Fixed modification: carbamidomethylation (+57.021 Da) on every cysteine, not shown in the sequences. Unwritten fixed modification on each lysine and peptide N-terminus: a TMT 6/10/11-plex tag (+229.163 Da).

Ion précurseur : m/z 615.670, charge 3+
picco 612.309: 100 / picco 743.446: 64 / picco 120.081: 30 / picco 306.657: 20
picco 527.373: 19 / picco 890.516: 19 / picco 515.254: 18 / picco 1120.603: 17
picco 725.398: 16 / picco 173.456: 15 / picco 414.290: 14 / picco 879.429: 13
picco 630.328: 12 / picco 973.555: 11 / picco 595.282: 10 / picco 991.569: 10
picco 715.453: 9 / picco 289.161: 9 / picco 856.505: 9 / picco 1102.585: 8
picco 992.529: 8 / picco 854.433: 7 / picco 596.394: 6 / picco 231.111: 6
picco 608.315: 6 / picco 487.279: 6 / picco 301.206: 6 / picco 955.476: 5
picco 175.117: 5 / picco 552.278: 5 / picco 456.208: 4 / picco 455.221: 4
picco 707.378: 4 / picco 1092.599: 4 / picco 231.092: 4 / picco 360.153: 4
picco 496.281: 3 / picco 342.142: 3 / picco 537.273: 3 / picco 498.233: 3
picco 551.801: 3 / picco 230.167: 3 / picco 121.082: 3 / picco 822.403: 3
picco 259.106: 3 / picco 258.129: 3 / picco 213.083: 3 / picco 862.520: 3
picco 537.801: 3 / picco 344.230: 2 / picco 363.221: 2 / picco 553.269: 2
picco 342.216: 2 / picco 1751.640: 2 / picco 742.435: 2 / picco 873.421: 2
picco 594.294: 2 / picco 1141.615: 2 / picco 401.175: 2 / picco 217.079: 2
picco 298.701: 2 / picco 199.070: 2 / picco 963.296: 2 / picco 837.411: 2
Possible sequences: {"AILSEFTEIPPENR": "confident"}
Mods: only the fixed ones
Elemental formula: C80[13C]4H134N19[15N]O26
Matched intensity: 75%
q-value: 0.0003
Stretches of unproven order: S4-E5, P11-E12
Labelled peaks: 175.12 = y1; 289.16 = y2; 515.25 = y4; 258.13 = y4++; 612.31 = y5; 306.66 = y5++; 725.40 = y6; 854.43 = y7; 955.48 = y8; 301.21 = b1; 414.29 = b2; 527.37 = b3; 743.45 = b5; 890.52 = b6; 991.57 = b7; 1120.60 = b8; 401.18 = y3-NH3; 498.23 = y4-NH3; 594.29 = y5-H2O; 595.28 = y5-NH3; 707.38 = y6-H2O; 837.41 = y7-NH3; 596.39 = b4-H2O; 973.56 = b7-H2O; 1102.59 = b8-H2O; 715.45 = a5; 862.52 = a6; 199.07 = int(SE-H2O); 217.08 = int(SE); 120.08 = immonium F; 230.17 = whole tag; 121.08 = immonium F isotope

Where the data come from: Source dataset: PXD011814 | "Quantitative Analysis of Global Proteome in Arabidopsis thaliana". Derived from Arabidopsis thaliana. Sample conditions: material: seedling. The proteins had been digested by trypsin. The instrument in this experiment was Q Exactive; ions were fragmented by HCD.